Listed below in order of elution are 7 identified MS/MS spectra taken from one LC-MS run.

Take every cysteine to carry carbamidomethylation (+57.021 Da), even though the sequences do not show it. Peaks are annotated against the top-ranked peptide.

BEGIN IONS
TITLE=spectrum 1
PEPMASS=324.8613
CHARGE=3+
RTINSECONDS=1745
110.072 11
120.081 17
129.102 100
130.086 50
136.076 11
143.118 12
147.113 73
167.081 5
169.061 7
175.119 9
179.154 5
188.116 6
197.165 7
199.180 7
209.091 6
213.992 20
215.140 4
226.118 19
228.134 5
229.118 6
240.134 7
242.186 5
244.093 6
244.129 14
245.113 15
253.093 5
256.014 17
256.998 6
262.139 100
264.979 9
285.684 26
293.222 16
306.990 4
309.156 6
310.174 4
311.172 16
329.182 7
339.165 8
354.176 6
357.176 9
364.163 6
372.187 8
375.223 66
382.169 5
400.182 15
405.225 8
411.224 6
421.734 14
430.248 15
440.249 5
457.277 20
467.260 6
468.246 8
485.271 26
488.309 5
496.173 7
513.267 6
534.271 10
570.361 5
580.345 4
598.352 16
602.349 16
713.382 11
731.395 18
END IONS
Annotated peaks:
m/z 129.102: y1-H2O
m/z 130.086: y1-NH3
m/z 147.113: y1
m/z 188.116: y3^2
m/z 228.134: internal GGL
m/z 229.118: internal ID
m/z 242.186: b2
m/z 244.093: internal EGG
m/z 244.129: y2-H2O
m/z 245.113: y2-NH3
m/z 262.139: y2
m/z 357.176: internal EGGL
m/z 372.187: internal KEGG
m/z 375.223: y3
m/z 405.225: b8-NH3^2
m/z 411.224: b4-NH3
m/z 421.734: y8-NH3^2
m/z 430.248: y8^2
m/z 457.277: a5
m/z 467.260: b5-H2O
m/z 468.246: b5-NH3
m/z 485.271: b5
m/z 488.309: y4
m/z 570.361: a6
m/z 580.345: b6-H2O
m/z 598.352: b6
m/z 602.349: y6
m/z 713.382: y7-H2O
m/z 731.395: y7
Assignment: LKEGGLIDK
Match confidence: 98%
Molecular formula: C43H77N11O14

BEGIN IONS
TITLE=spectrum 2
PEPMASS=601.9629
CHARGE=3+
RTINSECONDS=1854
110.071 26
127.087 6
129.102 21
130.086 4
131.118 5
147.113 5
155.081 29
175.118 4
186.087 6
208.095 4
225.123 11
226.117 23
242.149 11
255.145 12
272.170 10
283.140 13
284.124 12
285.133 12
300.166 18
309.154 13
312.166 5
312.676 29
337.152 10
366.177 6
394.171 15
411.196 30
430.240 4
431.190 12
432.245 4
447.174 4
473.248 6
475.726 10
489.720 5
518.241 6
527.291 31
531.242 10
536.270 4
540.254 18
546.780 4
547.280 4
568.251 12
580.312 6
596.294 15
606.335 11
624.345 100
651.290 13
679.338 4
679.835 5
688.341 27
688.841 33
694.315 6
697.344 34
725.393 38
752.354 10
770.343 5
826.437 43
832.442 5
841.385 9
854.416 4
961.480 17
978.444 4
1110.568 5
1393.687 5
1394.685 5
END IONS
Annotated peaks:
m/z 110.071: Imm-H
m/z 127.087: a2
m/z 155.081: b2
m/z 175.118: y1
m/z 186.087: internal GQ
m/z 226.117: b3
m/z 255.145: y2-NH3
m/z 272.170: y2
m/z 283.140: b4
m/z 284.124: internal PGE
m/z 285.133: internal FH
m/z 312.676: y6^2
m/z 394.171: b5-NH3
m/z 411.196: b5
m/z 430.240: y4
m/z 431.190: internal PGEF
m/z 473.248: y9-H2O^2
m/z 489.720: b10^2
m/z 527.291: y5
m/z 531.242: b11-H2O^2
m/z 540.254: b11^2
m/z 546.780: y10-H2O^2
m/z 547.280: y10-NH3^2
m/z 568.251: internal PGEFH
m/z 596.294: precursor-NH3^3
m/z 606.335: y6-H2O
m/z 624.345: y6
m/z 688.341: y13-H2O^2
m/z 688.841: y13-NH3^2
m/z 694.315: b8
m/z 697.344: y13^2
m/z 725.393: y7
m/z 826.437: y8
m/z 841.385: b9
m/z 978.444: b10
m/z 1110.568: y10
m/z 1393.687: y13
m/z 1394.685: y13 isotope
Assignment: PGAGQPGEFHTTPPGTPR
Match confidence: 99%
Molecular formula: C79H118N24O25

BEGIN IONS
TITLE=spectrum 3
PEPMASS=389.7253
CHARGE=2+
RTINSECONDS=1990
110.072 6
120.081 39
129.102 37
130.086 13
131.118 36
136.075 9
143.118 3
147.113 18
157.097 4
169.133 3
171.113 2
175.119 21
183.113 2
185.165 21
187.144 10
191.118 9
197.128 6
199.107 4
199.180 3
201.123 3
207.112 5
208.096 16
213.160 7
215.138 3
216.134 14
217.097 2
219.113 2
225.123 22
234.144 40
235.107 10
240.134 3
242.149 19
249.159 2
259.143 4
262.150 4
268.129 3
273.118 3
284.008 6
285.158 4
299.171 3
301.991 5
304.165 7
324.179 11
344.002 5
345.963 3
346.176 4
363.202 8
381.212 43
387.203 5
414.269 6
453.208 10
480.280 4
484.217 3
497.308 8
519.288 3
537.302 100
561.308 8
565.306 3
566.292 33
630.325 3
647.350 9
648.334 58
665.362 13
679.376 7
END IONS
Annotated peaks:
m/z 120.081: Imm-F
m/z 129.102: y1-H2O
m/z 130.086: y1-NH3
m/z 147.113: y1
m/z 157.097: internal GV
m/z 207.112: internal FS-CO
m/z 216.134: y2-H2O
m/z 217.097: internal FS-H2O
m/z 225.123: b2-NH3
m/z 234.144: y2
m/z 235.107: internal FS
m/z 242.149: b2
m/z 285.158: internal QGV
m/z 299.171: b3
m/z 304.165: internal GVF
m/z 324.179: y6-H2O^2
m/z 363.202: y3-H2O
m/z 381.212: y3
m/z 480.280: y4
m/z 519.288: y5-H2O
m/z 537.302: y5
m/z 647.350: y6-H2O
m/z 648.334: y6-NH3
m/z 665.362: y6
Assignment: LQGVFSK
Match confidence: 99%
Molecular formula: C36H59N9O10

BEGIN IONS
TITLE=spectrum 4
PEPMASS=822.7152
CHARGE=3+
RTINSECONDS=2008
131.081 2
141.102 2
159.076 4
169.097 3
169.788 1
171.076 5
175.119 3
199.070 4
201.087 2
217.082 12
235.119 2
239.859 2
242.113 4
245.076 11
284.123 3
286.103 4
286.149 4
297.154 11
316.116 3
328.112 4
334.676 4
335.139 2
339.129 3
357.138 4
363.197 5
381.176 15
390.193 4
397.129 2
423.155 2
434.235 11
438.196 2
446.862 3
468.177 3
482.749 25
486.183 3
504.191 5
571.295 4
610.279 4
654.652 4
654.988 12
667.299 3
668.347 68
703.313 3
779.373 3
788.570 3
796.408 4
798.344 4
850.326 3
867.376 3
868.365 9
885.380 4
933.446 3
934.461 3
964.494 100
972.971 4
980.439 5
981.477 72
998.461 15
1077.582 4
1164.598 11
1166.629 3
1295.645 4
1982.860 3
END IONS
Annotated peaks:
m/z 131.081: a2
m/z 141.102: internal PA-CO
m/z 159.076: b2
m/z 169.097: internal PA
m/z 175.119: y1
m/z 199.070: internal TD-H2O
m/z 217.082: internal TD
m/z 235.119: internal PH
m/z 242.113: b3-H2O
m/z 245.076: internal DE
m/z 284.123: internal PAD
m/z 286.149: y5^2
m/z 297.154: internal PAQ
m/z 334.676: y6^2
m/z 357.138: b4-H2O
m/z 363.197: y3
m/z 381.176: internal PPAD
m/z 390.193: y7-NH3^2
m/z 434.235: y4
m/z 482.749: y9^2
m/z 486.183: b5-H2O
m/z 504.191: b5
m/z 571.295: y5
m/z 610.279: internal PPADTQ
m/z 668.347: y6
m/z 779.373: y7-NH3
m/z 796.408: y7
m/z 964.494: y9
m/z 972.971: y19-NH3^2
m/z 981.477: y19^2
m/z 1077.582: y10
m/z 1164.598: y11
m/z 1295.645: y12
Assignment: ASTDEPPADTQGMSIPAQPHASTR picked at isotope +1
Match confidence: 90%
Molecular formula: C101H161N31O39S

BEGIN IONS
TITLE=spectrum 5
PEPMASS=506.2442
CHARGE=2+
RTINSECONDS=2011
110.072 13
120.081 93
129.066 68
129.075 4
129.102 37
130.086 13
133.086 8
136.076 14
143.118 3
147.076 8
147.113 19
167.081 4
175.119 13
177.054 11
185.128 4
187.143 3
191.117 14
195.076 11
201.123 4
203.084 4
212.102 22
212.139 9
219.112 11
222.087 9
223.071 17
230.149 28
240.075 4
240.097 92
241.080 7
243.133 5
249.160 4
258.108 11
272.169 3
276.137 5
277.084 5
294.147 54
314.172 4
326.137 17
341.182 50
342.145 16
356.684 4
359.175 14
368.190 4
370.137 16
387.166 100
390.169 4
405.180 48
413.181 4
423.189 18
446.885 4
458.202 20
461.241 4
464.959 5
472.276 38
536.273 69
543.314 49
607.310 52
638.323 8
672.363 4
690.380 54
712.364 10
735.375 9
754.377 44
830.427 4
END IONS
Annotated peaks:
m/z 120.081: Imm-F
m/z 129.102: y1-H2O
m/z 130.086: y1-NH3
m/z 147.113: y1
m/z 185.128: internal AL
m/z 191.117: internal FA-CO
m/z 219.112: internal FA
m/z 230.149: y2-CH4SO
m/z 240.097: b2-H2O
m/z 241.080: b2-NH3
m/z 243.133: internal LE
m/z 258.108: b2
m/z 276.137: y2-H2O
m/z 277.084: internal EM[+15.9949]
m/z 294.147: y2
m/z 314.172: internal ALE
m/z 387.166: b3-H2O
m/z 390.169: internal LEM[+15.9949]
m/z 405.180: b3
m/z 423.189: y3
m/z 458.202: b4-H2O
m/z 461.241: internal FALE
m/z 472.276: y4-CH4SO
m/z 536.273: y4
m/z 543.314: y5-CH4SO
m/z 607.310: y5
m/z 690.380: y6-CH4SO
m/z 754.377: y6
Assignment: EQFALEM[+15.9949]K
Match confidence: 99%
Molecular formula: C44H70N10O15S

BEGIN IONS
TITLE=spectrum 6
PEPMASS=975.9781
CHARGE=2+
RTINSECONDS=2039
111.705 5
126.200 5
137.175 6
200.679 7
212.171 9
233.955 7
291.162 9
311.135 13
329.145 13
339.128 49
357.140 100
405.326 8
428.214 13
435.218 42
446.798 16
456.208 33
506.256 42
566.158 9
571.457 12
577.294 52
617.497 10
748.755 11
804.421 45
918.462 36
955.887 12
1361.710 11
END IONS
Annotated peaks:
m/z 291.162: y3
m/z 357.140: b4-NH3
m/z 435.218: y5
m/z 456.208: b5-NH3
m/z 506.256: y6
m/z 577.294: y7
m/z 804.421: y10
m/z 918.462: y11
Assignment: QSSAVSTSGNLNGGIAAGSSGK picked at isotope +1
Match confidence: 90%
Molecular formula: C77H132N26O33

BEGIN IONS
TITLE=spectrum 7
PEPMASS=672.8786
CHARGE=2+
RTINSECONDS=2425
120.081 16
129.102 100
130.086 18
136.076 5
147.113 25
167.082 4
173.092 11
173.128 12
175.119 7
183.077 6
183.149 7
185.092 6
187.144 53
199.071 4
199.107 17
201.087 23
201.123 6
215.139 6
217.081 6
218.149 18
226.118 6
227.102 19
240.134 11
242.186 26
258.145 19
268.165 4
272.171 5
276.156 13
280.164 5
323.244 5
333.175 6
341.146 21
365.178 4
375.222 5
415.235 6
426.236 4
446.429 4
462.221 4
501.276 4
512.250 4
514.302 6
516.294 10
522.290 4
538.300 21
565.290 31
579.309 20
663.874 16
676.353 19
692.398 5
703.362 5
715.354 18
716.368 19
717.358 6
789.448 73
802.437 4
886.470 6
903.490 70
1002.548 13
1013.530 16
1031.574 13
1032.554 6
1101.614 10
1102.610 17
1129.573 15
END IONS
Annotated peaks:
m/z 120.081: Imm-F
m/z 129.102: y1-H2O
m/z 130.086: y1-NH3
m/z 147.113: y1
m/z 173.092: a2
m/z 183.077: b2-H2O
m/z 201.087: b2
m/z 258.145: y2-H2O
m/z 268.165: internal PIG
m/z 276.156: y2
m/z 375.222: y3
m/z 415.235: internal PIGF
m/z 514.302: internal PIGFV
m/z 516.294: y9^2
m/z 522.290: y4
m/z 538.300: b5-H2O
m/z 579.309: y5
m/z 663.874: precursor-H2O^2
m/z 692.398: y6
m/z 789.448: y7
m/z 886.470: y8-NH3
m/z 903.490: y8
m/z 1031.574: y9
Assignment: EALKNPIGFVEK
Match confidence: 99%
Molecular formula: C62H101N15O18
Likely co-fragmented peptide: TLPENLTLEDAK/2 at m/z 672.35, with b2 215.139, y2 218.149, y3 333.175, y4 462.221, y6 676.353, y10 1129.573

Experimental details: The sample derives from Homo sapiens. Enzyme used for proteolysis: trypsin. Tandem mass spectra were obtained by HCD.